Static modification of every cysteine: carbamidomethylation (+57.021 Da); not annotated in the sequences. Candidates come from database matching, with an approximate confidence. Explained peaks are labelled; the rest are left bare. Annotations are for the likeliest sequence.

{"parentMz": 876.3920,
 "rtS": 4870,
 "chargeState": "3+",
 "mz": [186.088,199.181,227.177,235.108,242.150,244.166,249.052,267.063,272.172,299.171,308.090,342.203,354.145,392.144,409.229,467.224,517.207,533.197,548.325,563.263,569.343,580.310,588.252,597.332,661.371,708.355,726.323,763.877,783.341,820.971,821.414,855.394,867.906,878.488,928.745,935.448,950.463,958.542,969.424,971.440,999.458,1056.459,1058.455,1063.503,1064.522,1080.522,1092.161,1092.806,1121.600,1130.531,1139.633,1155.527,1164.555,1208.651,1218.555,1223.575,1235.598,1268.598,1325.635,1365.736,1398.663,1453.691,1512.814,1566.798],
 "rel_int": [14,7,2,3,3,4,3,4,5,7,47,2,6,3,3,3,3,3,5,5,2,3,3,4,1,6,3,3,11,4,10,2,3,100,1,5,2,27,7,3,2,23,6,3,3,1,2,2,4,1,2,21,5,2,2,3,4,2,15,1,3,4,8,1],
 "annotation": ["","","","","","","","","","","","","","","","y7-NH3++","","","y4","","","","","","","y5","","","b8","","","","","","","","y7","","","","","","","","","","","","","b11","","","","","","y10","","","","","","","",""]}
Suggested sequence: GDPGEQAQAYLGGCGSEEICPLYR (prob. 90%)
Modified residues: only the fixed ones
Elemental formula: C110H167N31O40S2
Theoretical neutral mass: 2626.1428 Da
Precursor mass error: +4.3 ppm
Share of listed intensity explained: 7%
Neutral mass: 2626.154 Da

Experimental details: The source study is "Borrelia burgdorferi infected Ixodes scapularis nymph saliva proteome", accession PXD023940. Sample conditions: organism: Ixodes scapularis; material: saliva. Peptides were generated by digestion with trypsin. Which instrument? Q Exactive.